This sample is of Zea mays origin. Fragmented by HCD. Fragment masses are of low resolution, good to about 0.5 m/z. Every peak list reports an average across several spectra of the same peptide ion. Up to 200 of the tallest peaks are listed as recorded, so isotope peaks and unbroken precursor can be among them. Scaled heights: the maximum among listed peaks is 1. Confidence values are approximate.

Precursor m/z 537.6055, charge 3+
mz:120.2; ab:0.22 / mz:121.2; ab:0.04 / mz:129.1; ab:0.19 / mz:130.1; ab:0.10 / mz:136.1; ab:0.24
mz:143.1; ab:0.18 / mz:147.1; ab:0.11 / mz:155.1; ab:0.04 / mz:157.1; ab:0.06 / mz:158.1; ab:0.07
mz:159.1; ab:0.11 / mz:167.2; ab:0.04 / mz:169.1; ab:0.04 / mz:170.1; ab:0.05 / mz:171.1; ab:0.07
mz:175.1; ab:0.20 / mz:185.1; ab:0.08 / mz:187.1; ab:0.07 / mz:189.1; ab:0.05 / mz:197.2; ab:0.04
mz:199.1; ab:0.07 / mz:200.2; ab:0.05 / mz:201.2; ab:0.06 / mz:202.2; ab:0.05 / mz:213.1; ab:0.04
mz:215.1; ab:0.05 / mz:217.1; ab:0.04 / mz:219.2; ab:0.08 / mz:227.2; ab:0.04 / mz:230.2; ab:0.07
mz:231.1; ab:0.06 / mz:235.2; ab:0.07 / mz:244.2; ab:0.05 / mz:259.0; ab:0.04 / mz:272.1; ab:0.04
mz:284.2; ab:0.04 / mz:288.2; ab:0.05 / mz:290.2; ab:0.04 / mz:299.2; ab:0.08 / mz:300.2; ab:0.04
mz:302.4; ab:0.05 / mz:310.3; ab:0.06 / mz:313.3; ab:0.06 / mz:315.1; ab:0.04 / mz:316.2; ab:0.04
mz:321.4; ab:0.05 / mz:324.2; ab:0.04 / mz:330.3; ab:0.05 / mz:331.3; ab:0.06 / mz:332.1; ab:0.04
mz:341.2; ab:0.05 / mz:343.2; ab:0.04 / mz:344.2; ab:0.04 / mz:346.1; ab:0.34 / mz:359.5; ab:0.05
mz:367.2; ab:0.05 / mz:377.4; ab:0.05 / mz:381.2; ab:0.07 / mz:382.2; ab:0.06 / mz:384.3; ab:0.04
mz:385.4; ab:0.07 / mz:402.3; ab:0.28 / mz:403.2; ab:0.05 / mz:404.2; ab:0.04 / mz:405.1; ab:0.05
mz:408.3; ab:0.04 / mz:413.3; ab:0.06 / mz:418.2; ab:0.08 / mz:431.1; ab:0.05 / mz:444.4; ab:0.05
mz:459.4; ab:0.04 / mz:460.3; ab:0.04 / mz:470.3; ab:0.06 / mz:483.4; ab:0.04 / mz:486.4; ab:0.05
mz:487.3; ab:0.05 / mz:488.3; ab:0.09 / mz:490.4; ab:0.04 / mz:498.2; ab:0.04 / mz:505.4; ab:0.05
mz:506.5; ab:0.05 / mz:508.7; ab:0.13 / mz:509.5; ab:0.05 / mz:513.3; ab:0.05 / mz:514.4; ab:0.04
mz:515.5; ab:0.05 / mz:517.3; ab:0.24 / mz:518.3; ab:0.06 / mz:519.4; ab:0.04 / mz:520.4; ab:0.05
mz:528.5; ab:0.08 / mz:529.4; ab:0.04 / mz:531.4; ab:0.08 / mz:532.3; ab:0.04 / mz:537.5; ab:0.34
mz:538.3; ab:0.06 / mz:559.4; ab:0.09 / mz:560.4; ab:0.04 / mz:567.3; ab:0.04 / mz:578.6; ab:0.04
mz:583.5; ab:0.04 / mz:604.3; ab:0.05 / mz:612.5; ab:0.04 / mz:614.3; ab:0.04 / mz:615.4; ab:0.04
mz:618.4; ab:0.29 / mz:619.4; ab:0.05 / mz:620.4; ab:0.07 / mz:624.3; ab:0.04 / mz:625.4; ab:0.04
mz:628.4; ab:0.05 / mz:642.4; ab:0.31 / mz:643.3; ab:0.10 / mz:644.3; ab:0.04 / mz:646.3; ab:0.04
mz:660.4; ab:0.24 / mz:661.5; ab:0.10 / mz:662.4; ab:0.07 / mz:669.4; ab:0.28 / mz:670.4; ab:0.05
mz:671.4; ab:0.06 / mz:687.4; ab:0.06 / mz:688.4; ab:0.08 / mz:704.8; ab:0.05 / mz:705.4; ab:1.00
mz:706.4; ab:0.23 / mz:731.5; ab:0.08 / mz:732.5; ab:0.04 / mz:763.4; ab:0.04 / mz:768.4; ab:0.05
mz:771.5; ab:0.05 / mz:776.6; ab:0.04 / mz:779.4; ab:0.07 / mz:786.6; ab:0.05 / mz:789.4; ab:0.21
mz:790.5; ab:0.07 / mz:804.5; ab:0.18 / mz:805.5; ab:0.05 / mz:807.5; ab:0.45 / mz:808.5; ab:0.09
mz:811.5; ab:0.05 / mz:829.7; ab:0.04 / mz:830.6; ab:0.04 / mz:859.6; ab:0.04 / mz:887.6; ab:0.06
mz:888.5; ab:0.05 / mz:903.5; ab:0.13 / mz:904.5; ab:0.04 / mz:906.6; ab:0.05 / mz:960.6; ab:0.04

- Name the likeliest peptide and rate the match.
  #1 KTEEATFVSTDNIR 99%

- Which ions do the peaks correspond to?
  175.1 y1+ | 402.3 y3+ | 517.3 y4+ | 618.4 y5+ | 705.4 y6+ | 804.5 y7+ | 230.2 b2+ | 488.3 b4+ | 559.4 b5+ | 660.4 b6+ | 807.5 b7+ | 906.6 b8+ | 688.4 y6-NH3+ | 642.4 b6-H2O+ | 789.4 b7-H2O+ | 120.2 F immonium | 403.2 y3+ isotope | 518.3 y4+ isotope | 560.4 b5+ isotope | 619.4 y5+ isotope | 661.5 b6+ isotope | 706.4 y6+ isotope | 805.5 y7+ isotope | 808.5 b7+ isotope

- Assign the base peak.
  The peak at m/z 705.4 is the ion y6+, which here means the last 6 residues (STDNIR), charge 1+.